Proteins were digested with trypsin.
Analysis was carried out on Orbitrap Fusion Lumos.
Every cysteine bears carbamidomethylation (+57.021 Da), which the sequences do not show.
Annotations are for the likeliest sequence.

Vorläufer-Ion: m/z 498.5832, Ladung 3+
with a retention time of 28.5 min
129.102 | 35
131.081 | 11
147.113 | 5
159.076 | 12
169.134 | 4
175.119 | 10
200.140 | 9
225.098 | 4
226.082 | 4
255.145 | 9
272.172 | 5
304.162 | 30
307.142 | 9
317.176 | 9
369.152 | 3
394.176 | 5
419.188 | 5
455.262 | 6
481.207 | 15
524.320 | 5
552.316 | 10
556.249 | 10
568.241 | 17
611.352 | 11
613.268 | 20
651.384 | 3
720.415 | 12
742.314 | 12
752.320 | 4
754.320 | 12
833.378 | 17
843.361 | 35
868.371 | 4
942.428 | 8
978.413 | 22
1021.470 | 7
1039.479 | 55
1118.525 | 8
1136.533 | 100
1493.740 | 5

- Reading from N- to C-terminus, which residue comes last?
  Arginine (R)

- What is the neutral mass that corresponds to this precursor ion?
  Result 1492.728 Da; calc: (m/z − 1.00728) × 3.

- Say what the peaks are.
  175.119 = y1 +R; 304.162 = y2 +E; 419.188 = y3 +D; 556.249 = y4 +H; 613.268 = y5 +G; 307.142 = y5^2; 742.314 = y6 +E; 843.361 = y7 +T; 942.428 = y8 +V; 1039.479 = y9 +P; 1136.533 = y10 +P; 159.076 = b2 +SA; 455.262 = b5 +AKP; 552.316 = b6 +P; 651.384 = b7 +V; 1021.470 = y9-18; 1118.525 = y10-18; 131.081 = a2; 524.320 = a6; 1493.740 = prec; 200.140 = internal-AK

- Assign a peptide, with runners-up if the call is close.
  SAAKPPVTEGHDER, 99%